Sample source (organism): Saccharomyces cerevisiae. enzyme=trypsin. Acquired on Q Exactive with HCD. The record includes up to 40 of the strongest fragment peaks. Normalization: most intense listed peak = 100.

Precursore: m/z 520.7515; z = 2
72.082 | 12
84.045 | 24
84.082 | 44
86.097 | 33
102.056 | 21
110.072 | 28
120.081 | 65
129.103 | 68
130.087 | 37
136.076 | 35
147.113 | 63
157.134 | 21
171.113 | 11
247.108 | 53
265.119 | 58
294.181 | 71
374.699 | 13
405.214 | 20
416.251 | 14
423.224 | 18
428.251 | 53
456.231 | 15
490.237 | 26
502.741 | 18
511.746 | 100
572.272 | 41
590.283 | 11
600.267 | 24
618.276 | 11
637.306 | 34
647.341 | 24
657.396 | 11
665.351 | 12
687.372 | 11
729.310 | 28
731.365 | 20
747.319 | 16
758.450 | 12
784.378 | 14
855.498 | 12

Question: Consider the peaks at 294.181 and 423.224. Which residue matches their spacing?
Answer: Gap of 129.043 observed, consistent with residue mass 129.043 for glutamate (E).

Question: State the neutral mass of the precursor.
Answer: Mass (neutral) 1039.488 Da, computed as (m/z − 1.00728) × 2.

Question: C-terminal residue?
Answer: Lysine [K].

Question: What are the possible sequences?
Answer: Q[Deamidated]YPVEEFK
Certainty: 99%

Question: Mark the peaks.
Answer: immonium V 72.082, immonium E-H2O 84.045, immonium K-NH3 84.082, a1 102.056, immonium F 120.081, y1-H2O 129.103, y1-NH3 130.087, immonium Y 136.076, y1 147.113, a2 265.119, y2 294.181, y6++ 374.699, y3-H2O 405.214, y3 423.224, y7++ 456.231, precursor-H2O++ 511.746, a5 590.283, b5-H2O 600.267, b5 618.276, b6-H2O 729.310, y6-NH3 731.365, b6 747.319

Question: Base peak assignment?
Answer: The signal at m/z 511.746 is annotated precursor-H2O++: the whole peptide after loss of water.

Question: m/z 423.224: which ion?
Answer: m/z 423.224 is y3: the last 3 residues (EFK), charge 1+.

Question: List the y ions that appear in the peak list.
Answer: y1, y2, y3, y6 and y7.

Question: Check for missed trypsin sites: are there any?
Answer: No site was missed.